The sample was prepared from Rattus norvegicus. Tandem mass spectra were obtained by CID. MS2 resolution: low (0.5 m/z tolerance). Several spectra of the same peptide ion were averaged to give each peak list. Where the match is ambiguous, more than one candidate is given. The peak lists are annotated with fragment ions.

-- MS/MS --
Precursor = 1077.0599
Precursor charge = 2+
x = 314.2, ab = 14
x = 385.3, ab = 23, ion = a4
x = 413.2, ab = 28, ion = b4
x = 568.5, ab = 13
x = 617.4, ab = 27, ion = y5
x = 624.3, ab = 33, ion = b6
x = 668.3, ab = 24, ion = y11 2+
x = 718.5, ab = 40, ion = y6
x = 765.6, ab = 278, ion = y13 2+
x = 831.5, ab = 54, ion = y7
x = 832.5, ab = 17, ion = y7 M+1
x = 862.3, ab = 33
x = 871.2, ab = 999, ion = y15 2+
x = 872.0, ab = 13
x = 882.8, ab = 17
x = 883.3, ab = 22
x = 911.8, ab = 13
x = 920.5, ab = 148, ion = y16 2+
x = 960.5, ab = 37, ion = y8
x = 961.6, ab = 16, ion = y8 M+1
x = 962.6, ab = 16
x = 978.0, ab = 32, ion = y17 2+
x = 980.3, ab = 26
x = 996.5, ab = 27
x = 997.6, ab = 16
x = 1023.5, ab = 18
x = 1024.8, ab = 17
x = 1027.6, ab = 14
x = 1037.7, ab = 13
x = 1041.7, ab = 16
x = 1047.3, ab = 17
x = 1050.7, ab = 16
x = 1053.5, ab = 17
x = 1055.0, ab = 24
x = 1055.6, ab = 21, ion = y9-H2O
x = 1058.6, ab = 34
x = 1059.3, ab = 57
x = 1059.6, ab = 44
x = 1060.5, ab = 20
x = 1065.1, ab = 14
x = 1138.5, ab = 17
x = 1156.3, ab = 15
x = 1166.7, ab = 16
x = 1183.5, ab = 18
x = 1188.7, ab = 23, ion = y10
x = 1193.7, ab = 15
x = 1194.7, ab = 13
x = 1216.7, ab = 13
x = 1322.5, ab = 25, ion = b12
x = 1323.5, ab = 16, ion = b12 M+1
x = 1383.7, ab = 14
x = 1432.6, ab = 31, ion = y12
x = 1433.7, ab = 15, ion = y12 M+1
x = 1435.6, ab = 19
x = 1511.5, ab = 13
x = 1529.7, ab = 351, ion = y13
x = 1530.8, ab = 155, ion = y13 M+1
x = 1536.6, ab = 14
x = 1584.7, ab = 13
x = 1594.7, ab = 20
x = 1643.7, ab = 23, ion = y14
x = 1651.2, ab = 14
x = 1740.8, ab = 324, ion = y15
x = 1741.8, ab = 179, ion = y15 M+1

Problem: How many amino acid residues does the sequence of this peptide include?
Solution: Number of residues: 19.

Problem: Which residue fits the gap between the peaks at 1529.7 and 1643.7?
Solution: Measured gap 114.0 versus residue mass 114.0: a match to asparagine (N).

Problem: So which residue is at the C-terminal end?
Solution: It is lysine (K).

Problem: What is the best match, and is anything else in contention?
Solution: VVDVPNPPFDLELTNQLDK
Match probability: 0.99

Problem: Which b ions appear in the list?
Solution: b4, b6 and b12.

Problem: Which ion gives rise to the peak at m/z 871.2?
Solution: m/z: 871.2 | Ion: y15 2+ | Description: the last 15 residues (PNPPFDLELTNQLDK), charge 2+

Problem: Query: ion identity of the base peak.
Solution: Ion y15 2+ is the peak at m/z 871.2: the last 15 residues (PNPPFDLELTNQLDK), charge 2+.